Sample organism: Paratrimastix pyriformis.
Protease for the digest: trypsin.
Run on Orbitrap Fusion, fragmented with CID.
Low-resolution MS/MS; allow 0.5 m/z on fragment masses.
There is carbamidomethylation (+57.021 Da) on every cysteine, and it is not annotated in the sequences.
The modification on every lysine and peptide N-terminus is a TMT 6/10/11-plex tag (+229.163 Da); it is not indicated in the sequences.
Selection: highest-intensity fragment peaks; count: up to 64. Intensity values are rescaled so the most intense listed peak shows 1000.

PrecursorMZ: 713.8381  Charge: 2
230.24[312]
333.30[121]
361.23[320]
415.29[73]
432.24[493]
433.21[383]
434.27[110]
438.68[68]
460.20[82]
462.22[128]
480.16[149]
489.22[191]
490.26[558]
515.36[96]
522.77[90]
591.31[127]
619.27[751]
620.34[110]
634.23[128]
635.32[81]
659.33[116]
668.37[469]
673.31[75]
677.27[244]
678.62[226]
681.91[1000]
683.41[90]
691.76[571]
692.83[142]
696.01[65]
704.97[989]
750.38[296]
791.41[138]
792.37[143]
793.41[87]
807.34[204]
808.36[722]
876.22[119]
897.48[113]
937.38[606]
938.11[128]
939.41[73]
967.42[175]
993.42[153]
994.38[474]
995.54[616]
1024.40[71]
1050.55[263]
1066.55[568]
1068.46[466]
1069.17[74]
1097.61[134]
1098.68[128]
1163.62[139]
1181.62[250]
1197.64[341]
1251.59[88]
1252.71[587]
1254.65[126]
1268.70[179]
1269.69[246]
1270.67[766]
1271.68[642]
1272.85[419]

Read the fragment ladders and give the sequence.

For precursor m/z 713.8381 and charge 2+: neutral mass 1425.662 Da.

In the y series, reading runs from the C-terminus and begins at water plus a proton (19.018):
y(n) 620.34: +601.32 = an unresolved gap
y(n) 677.27: +56.93 = G
y(n) 808.36: +131.09 = M
y(n) 937.38: +129.02 = E
y(n) 1066.55: +129.17 = E
Step from the last y ion to MH+: 360.12 = M with the terminal +229.16

b ions in order from the N-terminus, measured from a proton (1.007):
b1 361.23: +360.22 = M with the terminal +229.16
b2 490.26: +129.03 = E
b3 619.27: +129.01 = E
b4 750.38: +131.11 = M
b5 807.34: +56.96 = G
b6 967.42: +160.08 = C(+57.02)
b7 1068.46: +101.04 = T
b8 1181.62: +113.16 = L/I
b9 1252.71: +71.09 = A
The whole peptide (MH+ - H2O) lies 155.95 above the last b ion, matching R

Sequence matched: MEEMGCTIAR (theoretical mass 1425.662 Da). Caveat: nothing in these steps tells L from I.

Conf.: firm, 99%
Explained peaks: 704.97 [precursor-H2O++]; 619.27 [b3]; 808.36 [y7]; 937.38 [y8]; 1252.71 [b9]; 1066.55 [y9]; 490.26 [b2]; 1068.46 [b7]; 361.23 [b1]; 750.38 [b4]; 1050.55 [b7-H2O]; 1181.62 [b8]; 677.27 [y6]; 807.34 [b5]; 967.42 [b6]; 1163.62 [b8-H2O]; 791.41 [y7-NH3]; 462.22 [a2]; 591.31 [a3]; 333.30 [a1]; 659.33 [y6-H2O]; 620.34 [y5]; 460.20 [y4 or y8-H2O++]; 939.41 [a6]